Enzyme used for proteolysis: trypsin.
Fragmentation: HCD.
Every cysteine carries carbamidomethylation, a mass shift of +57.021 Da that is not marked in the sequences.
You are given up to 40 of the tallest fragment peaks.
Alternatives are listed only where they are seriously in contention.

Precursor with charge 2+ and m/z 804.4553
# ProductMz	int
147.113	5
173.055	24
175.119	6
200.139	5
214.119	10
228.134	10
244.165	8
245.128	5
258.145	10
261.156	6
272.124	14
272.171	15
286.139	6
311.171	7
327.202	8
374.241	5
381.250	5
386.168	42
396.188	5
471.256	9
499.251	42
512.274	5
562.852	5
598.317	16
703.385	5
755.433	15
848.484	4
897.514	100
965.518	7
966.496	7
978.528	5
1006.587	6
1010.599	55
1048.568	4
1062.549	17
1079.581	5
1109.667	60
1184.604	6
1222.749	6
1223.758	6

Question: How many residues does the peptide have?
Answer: 14 residues.

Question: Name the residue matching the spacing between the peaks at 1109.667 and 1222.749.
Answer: The two peaks differ by 113.082; this matches leucine or isoleucine (L/I), residue mass 113.084.

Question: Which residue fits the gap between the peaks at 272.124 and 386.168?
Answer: Difference 114.044, in line with asparagine (N) (residue mass 114.043).

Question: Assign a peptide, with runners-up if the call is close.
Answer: (+43.01)-EVNIVLPTQSIVPR
Certainty: 0.90
Could also be: none

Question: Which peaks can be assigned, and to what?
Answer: b1 (173.055) | y1 (175.119) | int. NI-CO (200.139) | int. VN (214.119) | int. NI (228.134) | b2 (272.124) | y2 (272.171) | int. VNI (327.202) | b3 (386.168) | a4 (471.256) | b4 (499.251) | b5 (598.317) | y8 (897.514) | y9 (1010.599) | y10 (1109.667) | y11 (1222.749) | y11 iso1 (1223.758)